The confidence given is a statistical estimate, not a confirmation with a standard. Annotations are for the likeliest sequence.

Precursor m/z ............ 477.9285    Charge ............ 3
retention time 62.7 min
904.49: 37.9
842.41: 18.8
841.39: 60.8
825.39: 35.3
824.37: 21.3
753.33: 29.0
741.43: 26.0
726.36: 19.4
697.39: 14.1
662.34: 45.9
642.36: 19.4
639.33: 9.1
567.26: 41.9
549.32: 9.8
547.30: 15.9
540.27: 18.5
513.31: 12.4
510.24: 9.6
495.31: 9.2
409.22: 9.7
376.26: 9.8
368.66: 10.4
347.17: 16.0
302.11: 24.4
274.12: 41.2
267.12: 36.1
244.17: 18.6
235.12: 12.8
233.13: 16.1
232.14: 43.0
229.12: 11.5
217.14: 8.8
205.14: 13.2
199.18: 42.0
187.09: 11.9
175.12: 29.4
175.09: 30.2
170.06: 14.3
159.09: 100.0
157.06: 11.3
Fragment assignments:
* 159.09 = immonium W
* 199.18 = a2
* 904.49 = y7
* 741.43 = y6
* 642.36 = y5
* 376.26 = y3
* 495.31 = y4-H2O
Potential peptides:
1. ILDWYVEHTKK (confidence 99%)
PTMs: none; Elemental formula: C68H102N16O18; Intensity explained: 25%; Protein's organism: Bombyx mori; Neutral mass: 1430.764 Da

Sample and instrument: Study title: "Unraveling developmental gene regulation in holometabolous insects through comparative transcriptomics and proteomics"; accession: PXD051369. Biological source: Bombyx mori. Experimental condition: material: whole animal; time: egg, freshly laid (white); stage: egg. Protease: trypsin. The spectra come from Orbitrap Exploris 480, and fragmentation was by HCD.